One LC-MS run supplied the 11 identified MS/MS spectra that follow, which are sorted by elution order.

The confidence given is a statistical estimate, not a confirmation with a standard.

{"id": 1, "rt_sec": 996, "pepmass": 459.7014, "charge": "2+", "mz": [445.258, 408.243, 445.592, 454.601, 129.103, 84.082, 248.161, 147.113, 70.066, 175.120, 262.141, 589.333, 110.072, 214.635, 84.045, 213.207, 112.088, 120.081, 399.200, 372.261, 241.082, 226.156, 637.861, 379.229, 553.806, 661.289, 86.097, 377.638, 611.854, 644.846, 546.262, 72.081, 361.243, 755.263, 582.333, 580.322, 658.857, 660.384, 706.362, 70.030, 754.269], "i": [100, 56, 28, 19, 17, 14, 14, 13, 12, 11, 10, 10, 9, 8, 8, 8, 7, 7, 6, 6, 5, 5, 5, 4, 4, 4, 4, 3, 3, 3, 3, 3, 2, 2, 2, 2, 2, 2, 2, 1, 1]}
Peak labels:
84.05 Imm-E-H2O
84.08 Imm-K-NH3
110.07 Imm-H
120.08 Imm-F
129.10 y1-H2O
147.11 y1
241.08 b2-NH3
262.14 y2
399.20 y3
661.29 y5
755.26 b6-NH3
First choice: QEDFHDK
Assignment confidence: good
Explained intensity: 23%
Cleavages seen: 4 of 6
Source protein: YLP motif-containing protein 1 (Ylpm1, D3YWX2)
Taxon: Mus musculus

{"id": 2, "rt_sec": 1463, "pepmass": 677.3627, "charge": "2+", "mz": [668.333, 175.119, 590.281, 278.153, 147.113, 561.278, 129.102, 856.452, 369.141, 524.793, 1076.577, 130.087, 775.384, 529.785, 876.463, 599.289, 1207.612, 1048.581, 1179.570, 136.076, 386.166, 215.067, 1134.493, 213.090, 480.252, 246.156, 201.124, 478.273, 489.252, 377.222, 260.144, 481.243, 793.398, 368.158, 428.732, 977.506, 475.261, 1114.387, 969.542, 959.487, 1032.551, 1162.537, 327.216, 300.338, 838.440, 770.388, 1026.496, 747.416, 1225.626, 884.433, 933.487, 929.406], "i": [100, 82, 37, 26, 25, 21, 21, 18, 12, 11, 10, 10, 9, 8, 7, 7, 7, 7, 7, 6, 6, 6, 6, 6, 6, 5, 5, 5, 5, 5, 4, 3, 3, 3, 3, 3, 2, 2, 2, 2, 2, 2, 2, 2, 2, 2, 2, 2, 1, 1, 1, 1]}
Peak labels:
129.10 y1-H2O
130.09 y1-NH3
136.08 Imm-Y
147.11 y1
260.14 y2-H2O
278.15 y2
327.22 b3
377.22 y3
478.27 y4
480.25 b8-H2O++
489.25 b8++
529.79 b9-H2O++
590.28 y5-NH3
747.42 b6
770.39 y6
876.46 b7
959.49 b8-H2O
977.51 b8
1048.58 a9
1076.58 b9
1207.61 b10
First choice: RVAKEYETVMK
Assignment confidence: firm
Explained intensity: 37%
Cleavages seen: 7 of 10
Source protein: Cleavage stimulation factor subunit 3 (Cstf3, Q99LI7)
Taxon: Mus musculus

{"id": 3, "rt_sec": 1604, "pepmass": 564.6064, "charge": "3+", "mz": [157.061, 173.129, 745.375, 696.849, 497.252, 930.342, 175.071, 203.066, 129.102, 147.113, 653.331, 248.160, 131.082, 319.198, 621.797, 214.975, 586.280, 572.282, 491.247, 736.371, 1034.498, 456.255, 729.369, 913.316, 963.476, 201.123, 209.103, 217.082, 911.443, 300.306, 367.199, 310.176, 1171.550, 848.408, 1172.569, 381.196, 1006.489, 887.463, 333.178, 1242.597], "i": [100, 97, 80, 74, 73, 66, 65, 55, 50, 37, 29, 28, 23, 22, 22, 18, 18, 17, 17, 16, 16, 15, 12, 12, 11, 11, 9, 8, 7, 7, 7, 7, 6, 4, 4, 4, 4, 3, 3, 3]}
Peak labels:
129.10 y1-H2O
147.11 y1
175.07 a2
203.07 b2
209.10 HA internal
248.16 y2
319.20 y3
456.26 y4
497.25 y12+++
653.33 y10++
696.85 y11++
729.37 y6
736.37 y12-H2O++
745.38 y12++
848.41 y7-H2O
963.48 y8
First choice: SDPSWRPHSWHATK
Assignment confidence: firm
Explained intensity: 55%
Cleavages seen: 9 of 13
Source protein: Protein Shroom2 (Shroom2, A2ALU4)
Taxon: Mus musculus

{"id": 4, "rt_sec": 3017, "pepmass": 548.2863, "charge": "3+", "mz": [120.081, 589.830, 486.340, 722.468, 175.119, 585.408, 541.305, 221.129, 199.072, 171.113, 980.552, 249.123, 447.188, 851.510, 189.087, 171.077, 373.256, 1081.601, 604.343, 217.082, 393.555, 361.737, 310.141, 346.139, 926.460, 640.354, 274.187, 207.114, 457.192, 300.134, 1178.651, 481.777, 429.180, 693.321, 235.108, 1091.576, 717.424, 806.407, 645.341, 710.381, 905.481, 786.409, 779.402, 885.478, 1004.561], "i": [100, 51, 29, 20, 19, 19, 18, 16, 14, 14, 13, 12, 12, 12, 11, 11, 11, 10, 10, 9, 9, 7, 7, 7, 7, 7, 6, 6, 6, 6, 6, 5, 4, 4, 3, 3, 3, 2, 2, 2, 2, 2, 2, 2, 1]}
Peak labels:
120.08 Imm-F
175.12 y1
189.09 a2
199.07 b2-H2O
207.11 SF-CO internal
217.08 b2
221.13 FT-CO internal
235.11 SF internal
249.12 FT internal
274.19 y2
346.14 b3-H2O
361.74 y6++
373.26 y3
447.19 b4-H2O
457.19 PTEE internal
481.78 y8-H2O++
486.34 y4
541.31 y9++
585.41 y5
589.83 y10++
640.35 y11++
693.32 PTEEHV internal
722.47 y6
851.51 y7
980.55 y8
1081.60 y9
1178.65 y10
First choice: ESFTPTEEHVLVVR
Assignment confidence: firm
Explained intensity: 83%
Cleavages seen: 12 of 13
Source protein: Sphingomyelin phosphodiesterase 4 (Smpd4, Q6ZPR5)
Taxon: Mus musculus

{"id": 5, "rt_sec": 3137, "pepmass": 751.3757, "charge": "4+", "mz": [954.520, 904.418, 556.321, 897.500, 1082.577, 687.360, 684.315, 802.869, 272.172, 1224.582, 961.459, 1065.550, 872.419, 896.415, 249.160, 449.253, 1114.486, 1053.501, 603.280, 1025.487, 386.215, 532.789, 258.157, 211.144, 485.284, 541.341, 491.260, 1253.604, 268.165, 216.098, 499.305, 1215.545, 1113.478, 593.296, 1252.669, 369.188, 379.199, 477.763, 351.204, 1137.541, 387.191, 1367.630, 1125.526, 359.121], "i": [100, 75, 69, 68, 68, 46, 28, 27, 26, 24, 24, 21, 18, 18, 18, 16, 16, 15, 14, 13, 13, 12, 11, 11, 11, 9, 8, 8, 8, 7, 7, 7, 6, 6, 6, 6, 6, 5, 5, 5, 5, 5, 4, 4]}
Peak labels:
211.14 PL internal
216.10 SQ internal
268.17 GPL internal
272.17 y2
369.19 y3-NH3
386.22 y3
449.25 y8++
477.76 y9++
556.32 y5
603.28 b19+++
684.32 b14++
687.36 y6
802.87 b17-H2O++
897.50 y8
904.42 b19++
954.52 y9
1053.50 b22++
1065.55 y10-NH3
1082.58 y10
1125.53 b11
1367.63 b14
First choice: GM[+15.9949]QGPPHPHGIQGGPASQGIQGPLMGLNPR
Assignment confidence: good
Explained intensity: 72%
Cleavages seen: 10 of 29
Source protein: pre-mRNA 3' end processing protein WDR33 (Wdr33, Q8K4P0)
Taxon: Mus musculus

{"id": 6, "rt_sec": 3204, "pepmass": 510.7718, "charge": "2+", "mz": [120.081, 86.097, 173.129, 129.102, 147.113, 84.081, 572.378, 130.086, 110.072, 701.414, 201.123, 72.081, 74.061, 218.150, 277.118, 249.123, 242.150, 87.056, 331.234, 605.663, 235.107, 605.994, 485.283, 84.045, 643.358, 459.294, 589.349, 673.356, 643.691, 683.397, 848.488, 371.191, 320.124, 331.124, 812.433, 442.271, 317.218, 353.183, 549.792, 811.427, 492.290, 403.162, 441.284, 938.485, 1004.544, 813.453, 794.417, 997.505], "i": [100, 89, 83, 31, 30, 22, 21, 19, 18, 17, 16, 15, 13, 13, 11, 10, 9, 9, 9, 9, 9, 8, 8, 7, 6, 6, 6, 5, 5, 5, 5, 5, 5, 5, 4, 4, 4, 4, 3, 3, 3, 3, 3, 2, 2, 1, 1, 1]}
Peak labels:
84.05 Imm-E-H2O
84.08 Imm-K-NH3
86.10 Imm-L/I
120.08 Imm-F
129.10 y1-H2O
130.09 y1-NH3
147.11 y1
201.12 y2-NH3
218.15 y2
242.15 LQ internal
249.12 FE-CO internal
277.12 FE internal
320.12 b3
331.23 y3
353.18 ELQ-H2O internal
371.19 ELQ internal
441.28 y4-H2O
442.27 y4-NH3
459.29 y4
572.38 y5
701.41 y6
848.49 y7
First choice: GDFELQIAK
Assignment confidence: firm
Explained intensity: 65%
Cleavages seen: 7 of 8
Source protein: HAUS augmin-like complex subunit 3 (Haus3, Q8QZX2)
Taxon: Mus musculus

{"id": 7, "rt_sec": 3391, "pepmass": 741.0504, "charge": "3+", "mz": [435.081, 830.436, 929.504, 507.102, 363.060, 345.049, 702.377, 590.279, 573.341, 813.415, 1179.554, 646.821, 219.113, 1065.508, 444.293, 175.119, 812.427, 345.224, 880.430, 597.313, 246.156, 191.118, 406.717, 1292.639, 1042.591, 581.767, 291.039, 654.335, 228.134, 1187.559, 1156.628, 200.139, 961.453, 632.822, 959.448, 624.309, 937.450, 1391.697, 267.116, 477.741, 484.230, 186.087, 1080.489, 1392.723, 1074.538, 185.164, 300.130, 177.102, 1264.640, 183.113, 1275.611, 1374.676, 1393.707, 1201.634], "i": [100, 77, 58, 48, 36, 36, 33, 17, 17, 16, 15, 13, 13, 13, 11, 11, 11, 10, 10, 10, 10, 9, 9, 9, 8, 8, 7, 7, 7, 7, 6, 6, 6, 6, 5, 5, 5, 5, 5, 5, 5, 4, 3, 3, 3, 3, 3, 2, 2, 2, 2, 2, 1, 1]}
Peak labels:
175.12 y1
186.09 GQ internal
191.12 a2
200.14 NL-CO internal
219.11 b2
228.13 NL internal
246.16 y2
300.13 GQN internal
345.22 y3
406.72 y7-H2O++
444.29 y4
484.23 b5
573.34 y5
581.77 b12-NH3++
590.28 b12++
597.31 b6
646.82 b13++
654.34 b7
702.38 y6
812.43 y7-H2O
813.42 y7-NH3
830.44 y7
880.43 b9
929.50 y8
937.45 b10
1042.59 y9
1065.51 b11
1156.63 y10
1179.55 b12
1264.64 a13
1275.61 b13-NH3
1292.64 b13
1374.68 b14-NH3
1391.70 b14
First choice: FAGAHLGPEGQNLVQEEVVAR
Assignment confidence: firm
Explained intensity: 61%
Cleavages seen: 16 of 20
Source protein: tRNA-dihydrouridine(47) synthase [NAD(P)(+)]-like (Dus3l, Q91XI1)
Taxon: Mus musculus

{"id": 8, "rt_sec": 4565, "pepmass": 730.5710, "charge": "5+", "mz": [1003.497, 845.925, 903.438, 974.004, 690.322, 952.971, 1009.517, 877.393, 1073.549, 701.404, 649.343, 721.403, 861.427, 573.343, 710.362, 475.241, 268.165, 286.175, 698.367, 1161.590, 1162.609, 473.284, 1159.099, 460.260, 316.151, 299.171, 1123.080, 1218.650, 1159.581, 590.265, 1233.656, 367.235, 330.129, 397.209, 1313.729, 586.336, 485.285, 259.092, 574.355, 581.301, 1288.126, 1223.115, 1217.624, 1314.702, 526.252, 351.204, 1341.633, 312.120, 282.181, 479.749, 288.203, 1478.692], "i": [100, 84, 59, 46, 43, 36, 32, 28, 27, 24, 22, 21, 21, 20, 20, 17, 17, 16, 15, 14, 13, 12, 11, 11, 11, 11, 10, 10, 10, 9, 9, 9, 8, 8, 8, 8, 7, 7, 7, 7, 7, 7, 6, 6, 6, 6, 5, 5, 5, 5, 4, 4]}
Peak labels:
288.20 y2
299.17 AVQ internal
312.12 EEA-H2O internal
316.15 SVE internal
330.13 EEA internal
351.20 b6++
460.26 b4
479.75 b9-H2O++
573.34 b5
701.40 b6
974.00 y16++
1009.52 y17++
1073.55 y18++
1123.08 y19++
1223.12 y21++
1341.63 y11
1478.69 y12
First choice: KM[+15.9949]ALIQMGSVEEAVQALIELHNHDLGENHHLR
Assignment confidence: good
Explained intensity: 26%
Cleavages seen: 11 of 31
Source protein: Polypyrimidine tract-binding protein 1 (Ptbp1, P17225)
Taxon: Mus musculus
Likely co-fragmented peptide: AITVDPIRGNLYWTDWNR (3+, m/z 730.71): b3 286.18, y3 475.24, y4 590.27, y6 877.39

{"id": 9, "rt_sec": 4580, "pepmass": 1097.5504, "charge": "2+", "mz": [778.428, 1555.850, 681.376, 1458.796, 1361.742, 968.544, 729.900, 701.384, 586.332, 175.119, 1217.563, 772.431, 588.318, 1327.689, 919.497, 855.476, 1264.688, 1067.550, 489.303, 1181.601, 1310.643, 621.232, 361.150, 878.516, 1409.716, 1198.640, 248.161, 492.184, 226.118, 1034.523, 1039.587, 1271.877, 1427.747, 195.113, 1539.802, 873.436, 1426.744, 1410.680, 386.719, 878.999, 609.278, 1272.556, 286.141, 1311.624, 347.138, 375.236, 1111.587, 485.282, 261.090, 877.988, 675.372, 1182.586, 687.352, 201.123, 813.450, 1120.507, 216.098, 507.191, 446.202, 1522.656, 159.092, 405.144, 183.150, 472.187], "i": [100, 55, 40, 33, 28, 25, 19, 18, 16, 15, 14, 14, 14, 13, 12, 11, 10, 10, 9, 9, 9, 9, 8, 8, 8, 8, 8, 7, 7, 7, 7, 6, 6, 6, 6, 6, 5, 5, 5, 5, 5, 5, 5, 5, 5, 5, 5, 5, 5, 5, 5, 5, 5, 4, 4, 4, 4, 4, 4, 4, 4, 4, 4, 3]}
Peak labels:
195.11 PP internal
226.12 PQ internal
248.16 y2
261.09 ME internal
405.14 b4
489.30 y4
588.32 PPPPQA internal
621.23 b6-H2O
681.38 y13++
701.38 y6
729.90 y14++
778.43 y15++
968.54 y9
1039.59 y10
1264.69 y12
1361.74 y13
1458.80 y14
1555.85 y15
First choice: SGMESFPPPPQAPGLPDLQTK
Assignment confidence: firm
Explained intensity: 56%
Cleavages seen: 10 of 20
Source protein: Trinucleotide repeat-containing gene 6C protein (Tnrc6c, Q3UHC0)
Taxon: Mus musculus

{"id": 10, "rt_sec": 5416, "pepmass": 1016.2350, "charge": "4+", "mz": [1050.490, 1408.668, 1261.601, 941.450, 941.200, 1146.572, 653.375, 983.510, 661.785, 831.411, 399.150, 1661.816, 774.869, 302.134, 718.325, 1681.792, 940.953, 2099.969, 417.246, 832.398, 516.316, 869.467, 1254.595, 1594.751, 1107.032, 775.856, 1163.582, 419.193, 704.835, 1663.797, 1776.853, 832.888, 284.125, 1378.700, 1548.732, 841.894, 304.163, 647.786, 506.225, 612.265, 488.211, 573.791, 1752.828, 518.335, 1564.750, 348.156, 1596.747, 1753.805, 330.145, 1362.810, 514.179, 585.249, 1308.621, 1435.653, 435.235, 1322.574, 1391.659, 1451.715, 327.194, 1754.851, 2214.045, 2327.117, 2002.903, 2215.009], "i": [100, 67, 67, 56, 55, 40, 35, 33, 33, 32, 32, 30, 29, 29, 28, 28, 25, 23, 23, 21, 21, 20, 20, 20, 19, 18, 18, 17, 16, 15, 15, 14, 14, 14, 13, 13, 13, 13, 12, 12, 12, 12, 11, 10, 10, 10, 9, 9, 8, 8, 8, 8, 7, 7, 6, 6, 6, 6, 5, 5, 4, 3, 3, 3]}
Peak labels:
284.13 b3-H2O
302.13 b3
304.16 y2
327.19 y5++
330.15 PSY-H2O internal
348.16 PSY internal
399.15 DPGE internal
417.25 y3
419.19 PSYA internal
435.24 y7++
506.23 PSYAS internal
516.32 y4
573.79 y9++
585.25 b6
612.27 PGEDNV internal
653.38 y5
704.84 y11++
832.40 y13-H2O++
832.89 y13-NH3++
869.47 y7
940.95 y32++++
941.20 y32++++ iso1
941.45 y32++++ iso2
983.51 y8
1050.49 y17++
1107.03 y18++
1146.57 y9
1163.58 y19++
1261.60 y10
1391.66 y11-NH3
1408.67 y11
1451.72 y24-NH3++
1594.75 y12
1681.79 y13
1752.83 y14
2002.90 y16
2099.97 y17
First choice: SVDPGEDNVTEQTNHIIIPSYASWFDYNCIHVIER
Assignment confidence: good
Explained intensity: 71%
Cleavages seen: 18 of 34
Source protein: SWI/SNF complex subunit SMARCC1 (Smarcc1, P97496)
Taxon: Mus musculus

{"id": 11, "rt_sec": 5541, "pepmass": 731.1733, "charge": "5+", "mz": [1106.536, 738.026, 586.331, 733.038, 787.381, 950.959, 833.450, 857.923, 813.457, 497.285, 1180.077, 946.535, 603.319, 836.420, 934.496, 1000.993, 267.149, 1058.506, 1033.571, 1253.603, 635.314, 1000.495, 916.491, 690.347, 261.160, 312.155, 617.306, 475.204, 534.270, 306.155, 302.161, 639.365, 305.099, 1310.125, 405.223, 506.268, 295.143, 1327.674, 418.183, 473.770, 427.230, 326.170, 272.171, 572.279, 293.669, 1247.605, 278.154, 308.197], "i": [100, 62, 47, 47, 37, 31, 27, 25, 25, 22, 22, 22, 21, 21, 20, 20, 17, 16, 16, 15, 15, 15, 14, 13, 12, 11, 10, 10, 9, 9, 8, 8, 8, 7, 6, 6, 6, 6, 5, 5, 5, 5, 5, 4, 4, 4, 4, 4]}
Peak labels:
261.16 LF internal
267.15 FF-CO internal
295.14 FF internal
306.16 PAH internal
312.16 PDV internal
405.22 VPAH internal
506.27 b5
534.27 PAHVE internal
572.28 y14+++
635.31 PAHVET internal
738.03 y18+++
857.92 y14++
916.49 b9-H2O
934.50 b9
950.96 y15++
1000.50 y16++
1000.99 y16++ iso1
1033.57 b10
1106.54 y18++
1180.08 y19++
1247.61 y10-NH3
1253.60 y20++
1310.13 y21++
First choice: TVPAHVETVVLFFPDVWHCLPTRSEWETLSR
Assignment confidence: good
Explained intensity: 54%
Cleavages seen: 9 of 30
Source protein: Cell division cycle and apoptosis regulator protein 1 (Ccar1, Q8CH18)
Taxon: Mus musculus

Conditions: The sample derives from Mus musculus. Digestion of the proteins employed trypsin. MS/MS on Q Exactive HF-X, fragmentation by HCD.